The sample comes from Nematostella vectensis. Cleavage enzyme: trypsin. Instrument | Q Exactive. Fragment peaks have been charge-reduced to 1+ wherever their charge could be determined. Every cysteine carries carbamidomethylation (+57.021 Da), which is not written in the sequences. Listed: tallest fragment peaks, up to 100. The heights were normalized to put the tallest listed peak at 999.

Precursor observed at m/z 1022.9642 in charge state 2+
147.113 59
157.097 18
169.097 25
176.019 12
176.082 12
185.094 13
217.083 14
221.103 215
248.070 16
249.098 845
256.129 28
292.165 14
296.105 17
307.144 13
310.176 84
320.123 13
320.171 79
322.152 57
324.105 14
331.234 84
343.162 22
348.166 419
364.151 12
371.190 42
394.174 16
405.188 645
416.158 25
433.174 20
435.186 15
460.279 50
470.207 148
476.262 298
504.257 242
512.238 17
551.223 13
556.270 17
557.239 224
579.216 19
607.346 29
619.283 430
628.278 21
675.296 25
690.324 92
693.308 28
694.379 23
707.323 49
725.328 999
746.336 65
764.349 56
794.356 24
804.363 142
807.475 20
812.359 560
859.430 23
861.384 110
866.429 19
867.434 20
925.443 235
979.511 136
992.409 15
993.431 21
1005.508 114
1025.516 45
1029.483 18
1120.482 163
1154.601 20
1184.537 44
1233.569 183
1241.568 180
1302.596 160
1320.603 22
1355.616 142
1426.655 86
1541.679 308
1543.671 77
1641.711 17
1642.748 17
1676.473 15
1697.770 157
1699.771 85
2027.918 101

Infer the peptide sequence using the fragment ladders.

At charge 2+, a precursor m/z of 1022.9642 gives a neutral mass of 2043.914 Da.

Starting from water plus a proton (19.018), the y series reads from the C-terminus:
y1 147.113: +128.095 = K
y2 310.176: +163.063 = Y
y3 470.207: +160.031 = C(+57.02)
y4 557.239: +87.032 = S
y5 628.278: +71.039 = A
y6 725.328: +97.050 = P
y7 812.359: +87.031 = S
y8 925.443: +113.084 = L/I
y10 1184.537: +259.094 = perhaps C(+57.02) + V, or M + Q (order unknown)
y11 1241.568: +57.031 = G
y12 1355.616: +114.048 = N
y13 1426.655: +71.039 = A
y14 1541.679: +115.024 = D
y? 1697.770: +156.091 = perhaps R, or G + V (order unknown)
Remaining mass between the last y ion and MH+: 347.15 = an open gap

b ions: N-terminus first, starting mass one proton (1.007):
b2 249.098: +248.091 = perhaps M(+15.99) + T (order unknown)
b3 348.166: +99.068 = V
b4 405.188: +57.022 = G
b5 504.257: +99.069 = V
b6 619.283: +115.026 = D
b7 690.324: +71.041 = A
b8 804.363: +114.039 = N
b9 861.384: +57.021 = G
b11 1120.482: +259.098 = perhaps C(+57.02) + V, or M + Q (order unknown)
b12 1233.569: +113.087 = L/I
b13 1320.603: +87.034 = S

Putting the steps together: {248.091}VGVDANG{259.098}LSPASCYK. This is not a full sequence. Read L as L or I.

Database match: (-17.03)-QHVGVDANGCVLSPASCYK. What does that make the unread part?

- (-17.03)-QH: calculated 248.091, observed 248.091
- C(+57.02)V: calculated 259.099, observed 259.098
The whole peptide comes to 2043.914 Da, against 2043.914 measured.

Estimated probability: 0.99
Assigned peaks:
147.113 y1
310.176 y2
470.207 y3
557.239 y4
628.278 y5
725.328 y6
812.359 y7
925.443 y8
1184.537 y10
1241.568 y11
1355.616 y12
1426.655 y13
1541.679 y14
1697.770 y16
249.098 b2
348.166 b3
405.188 b4
504.257 b5
619.283 b6
690.324 b7
804.363 b8
861.384 b9
1120.482 b11
1233.569 b12
1320.603 b13
292.165 y2-H2O
707.323 y6-H2O
794.356 y7-H2O
1302.596 b13-H2O
221.103 a2
320.171 a3
476.262 a5
157.097 VG internal
169.097 PA internal
185.094 SP internal
248.070 SC internal
256.129 SPA internal
343.162 GVDA internal
371.190 VGVD internal
416.158 PASC internal